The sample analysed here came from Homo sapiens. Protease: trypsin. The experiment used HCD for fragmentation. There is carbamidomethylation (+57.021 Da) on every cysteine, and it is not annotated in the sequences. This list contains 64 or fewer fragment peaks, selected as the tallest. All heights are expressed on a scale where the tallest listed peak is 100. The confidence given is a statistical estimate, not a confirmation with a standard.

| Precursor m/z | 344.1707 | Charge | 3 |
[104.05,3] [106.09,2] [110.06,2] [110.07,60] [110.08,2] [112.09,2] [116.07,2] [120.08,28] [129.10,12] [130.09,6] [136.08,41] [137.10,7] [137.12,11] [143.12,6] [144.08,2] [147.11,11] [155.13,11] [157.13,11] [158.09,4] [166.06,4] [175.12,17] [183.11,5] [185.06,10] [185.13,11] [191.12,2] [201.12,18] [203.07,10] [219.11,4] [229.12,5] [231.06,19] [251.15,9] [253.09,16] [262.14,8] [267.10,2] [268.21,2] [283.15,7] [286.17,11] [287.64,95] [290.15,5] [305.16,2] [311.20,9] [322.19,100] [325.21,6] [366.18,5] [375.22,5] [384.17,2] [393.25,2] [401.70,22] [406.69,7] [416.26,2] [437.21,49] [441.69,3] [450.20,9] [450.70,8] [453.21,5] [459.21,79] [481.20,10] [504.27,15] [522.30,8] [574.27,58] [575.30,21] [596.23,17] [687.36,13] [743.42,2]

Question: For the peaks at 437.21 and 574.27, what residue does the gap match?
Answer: The gap comes to 137.06. The residue that fits is histidine (H), residue mass 137.06.

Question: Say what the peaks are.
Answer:
- 175.12: y1+
- 322.19: y2+
- 437.21: y3+
- 219.11: y3++
- 574.27: y4+
- 287.64: y4++
- 687.36: y5+
- 401.70: y6++
- 459.21: y7++
- 229.12: b2+
- 158.09: y1-NH3+
- 305.16: y2-NH3+
- 450.20: y7-H2O++
- 450.70: y7-NH3++
- 201.12: a2+
- 203.07: internal-DD-CO
- 231.06: internal-DD
- 251.15: internal-LH
- 253.09: internal-HD
- 366.18: internal-DLH
- 481.20: internal-DDLH
- 110.07: Imm-H
- 112.09: Imm-R-NH3
- 120.08: Imm-F

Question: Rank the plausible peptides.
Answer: IDDLHDFR
Probability correct: 99%

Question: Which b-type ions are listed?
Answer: b2.

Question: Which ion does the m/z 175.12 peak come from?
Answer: That's y1+ at m/z 175.12, in other words the last residue (R), charge 1+.

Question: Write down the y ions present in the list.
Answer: y1, y2, y3, y4, y5, y6 and y7.

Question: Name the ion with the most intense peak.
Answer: m/z 322.19 is labelled y2+, which refers to the last 2 residues (FR), charge 1+.